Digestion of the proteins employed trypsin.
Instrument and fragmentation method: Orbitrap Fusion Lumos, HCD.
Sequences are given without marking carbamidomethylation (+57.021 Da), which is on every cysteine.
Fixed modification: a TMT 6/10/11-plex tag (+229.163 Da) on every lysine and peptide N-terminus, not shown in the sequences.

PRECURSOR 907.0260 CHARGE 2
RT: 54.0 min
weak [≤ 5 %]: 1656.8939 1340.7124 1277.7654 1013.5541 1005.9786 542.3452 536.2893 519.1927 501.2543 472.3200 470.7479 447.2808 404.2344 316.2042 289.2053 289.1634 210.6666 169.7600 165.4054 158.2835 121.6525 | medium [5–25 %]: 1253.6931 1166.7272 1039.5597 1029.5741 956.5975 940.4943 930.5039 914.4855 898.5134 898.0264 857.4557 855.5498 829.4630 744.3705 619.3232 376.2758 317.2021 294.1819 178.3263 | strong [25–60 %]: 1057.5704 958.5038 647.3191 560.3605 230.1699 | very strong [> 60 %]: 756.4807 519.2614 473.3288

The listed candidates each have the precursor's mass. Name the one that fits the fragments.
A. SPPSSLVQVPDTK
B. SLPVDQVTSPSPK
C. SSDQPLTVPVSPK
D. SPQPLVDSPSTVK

(C)
In terms of matched b and y ions, the counts are 2 for A, 6 for B, 16 for C and 2 for D.

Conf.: 99%
Labelled peaks: 230.1699 tag ion, 289.2053 a1, 317.2021 b1, 376.2758 y1, 404.2344 b2, 473.3288 y2, 501.2543 b3-H2O, 519.2614 b3, 542.3452 y3-H2O, 560.3605 y3, 619.3232 a4, 647.3191 b4, 744.3705 b5, 756.4807 y5, 829.4630 a6, 855.5498 y6, 857.4557 b6, 898.0264 p-H2O++, 898.5134 p-NH3++, 930.5039 a7, 940.4943 b7-H2O, 956.5975 y7, 958.5038 b7, 1029.5741 a8, 1039.5597 b8-H2O, 1057.5704 b8, 1166.7272 y9, 1253.6931 b10, 1277.7654 y10-NH3